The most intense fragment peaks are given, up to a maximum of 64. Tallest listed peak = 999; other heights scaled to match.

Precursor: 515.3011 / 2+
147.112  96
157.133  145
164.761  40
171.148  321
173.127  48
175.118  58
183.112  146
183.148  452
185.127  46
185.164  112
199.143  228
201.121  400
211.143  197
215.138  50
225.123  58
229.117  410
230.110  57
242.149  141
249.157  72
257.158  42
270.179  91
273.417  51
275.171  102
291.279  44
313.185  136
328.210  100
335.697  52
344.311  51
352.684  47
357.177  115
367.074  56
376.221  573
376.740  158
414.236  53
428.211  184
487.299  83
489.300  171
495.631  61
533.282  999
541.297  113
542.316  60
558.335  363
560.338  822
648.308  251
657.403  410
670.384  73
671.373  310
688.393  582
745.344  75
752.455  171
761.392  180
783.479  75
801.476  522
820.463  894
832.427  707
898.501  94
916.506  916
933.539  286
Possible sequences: {"IDIQALTQK": 0.99}
Modifications: none
Elemental formula: C45H80N12O15
Theoretical neutral mass: 1028.5866 Da
Backbone bonds with an ion: 8 of 8
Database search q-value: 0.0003
Measured neutral mass: 1028.588 Da
Residues whose order the peaks leave open: none
Labelled peaks: {"y8": 916.506, "y5": 560.338, "y6": 688.393, "y3": 376.221, "y7": 801.476, "b2": 229.117, "a2": 201.121, "y6-NH3": 671.373, "DIQA internal": 428.211, "y4": 489.300, "AL-CO internal": 157.133, "IQ internal": 242.149, "IQA internal": 313.185, "DIQ internal": 357.177, "b5": 541.297, "y2": 275.171, "y1": 147.112, "y8-H2O": 898.501, "y7-H2O": 783.479, "y6-H2O": 670.384, "y6-H2O 2+": 335.697, "LT internal": 215.138, "AL internal": 185.127, "y2-H2O": 257.158}

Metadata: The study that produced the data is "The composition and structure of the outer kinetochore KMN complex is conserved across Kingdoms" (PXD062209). The sample is from Arabidopsis thaliana. Sample conditions: material: cell suspension culture; extract: GSrhino affinity purification, on-bead digest. Protease used: trypsin. Instrument = Q Exactive.